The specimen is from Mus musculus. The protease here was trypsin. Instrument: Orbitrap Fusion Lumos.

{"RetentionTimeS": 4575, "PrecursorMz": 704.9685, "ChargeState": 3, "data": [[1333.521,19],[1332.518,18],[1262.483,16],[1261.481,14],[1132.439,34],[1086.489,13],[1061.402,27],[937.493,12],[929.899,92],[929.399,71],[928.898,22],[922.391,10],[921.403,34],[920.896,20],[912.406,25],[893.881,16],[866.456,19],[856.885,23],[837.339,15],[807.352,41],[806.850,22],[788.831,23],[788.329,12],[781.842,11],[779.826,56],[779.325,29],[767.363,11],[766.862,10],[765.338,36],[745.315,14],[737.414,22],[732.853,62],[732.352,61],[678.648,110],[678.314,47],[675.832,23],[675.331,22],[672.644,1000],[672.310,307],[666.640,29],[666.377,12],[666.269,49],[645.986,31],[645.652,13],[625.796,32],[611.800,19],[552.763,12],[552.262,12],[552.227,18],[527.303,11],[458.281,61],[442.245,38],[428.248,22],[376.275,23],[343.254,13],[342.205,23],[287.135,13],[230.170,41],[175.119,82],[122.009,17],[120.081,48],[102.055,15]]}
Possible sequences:
1. (+229.16)-LDS(+79.97)RAEAC(+45.99)FVNC(+45.99)VER	0.99
PTMs: a TMT 6/10/11-plex tag on the N-terminus, phosphorylation on S3, methylthio (MMTS) blocking on C8 and methylthio (MMTS) blocking on C12
Elemental formula: C80[13C]4H139N23[15N]O29PS4
Monoisotopic mass: 2111.8865 Da
Precursor mass error: -1.3 ppm
Intensity explained: 40%
Cleavages seen: 11 of 14
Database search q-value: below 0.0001
Protein's organism: Mus musculus
Observed mass: 2111.884 Da
Order not fixed by the main ion series: S3-R4, C12-E14
Peaks accounted for: 175.119 [y1], 552.227 [y4], 666.269 [y5], 765.338 [y6], 912.406 [y7], 1061.402 [y8], 1132.439 [y9], 1261.481 [y10], 1332.518 [y11], 343.254 [b1], 458.281 [b2], 287.135 [y2-NH3], 779.325 [y13-H3PO4++], 527.303 [b3-H3PO4], 342.205 [b4-H3PO4++], 442.245 [b6-H3PO4++], 552.262 [b8-H3PO4++], 625.796 [b9-H3PO4++], 675.331 [b10-H3PO4++], 732.352 [b11-H3PO4++], 806.850 [b12-H3PO4++], 672.310 [precursor-H3PO4+++], 102.055 [imm(E)], 120.081 [imm(F)], 230.170 [tag ion], 552.763 [b8-H3PO4++ M+1], 675.832 [b10-H3PO4++ M+1], 732.853 [b11-H3PO4++ M+1], 807.352 [b12-H3PO4++ M+1], 1262.483 [y10 M+1], 1333.521 [y11 M+1]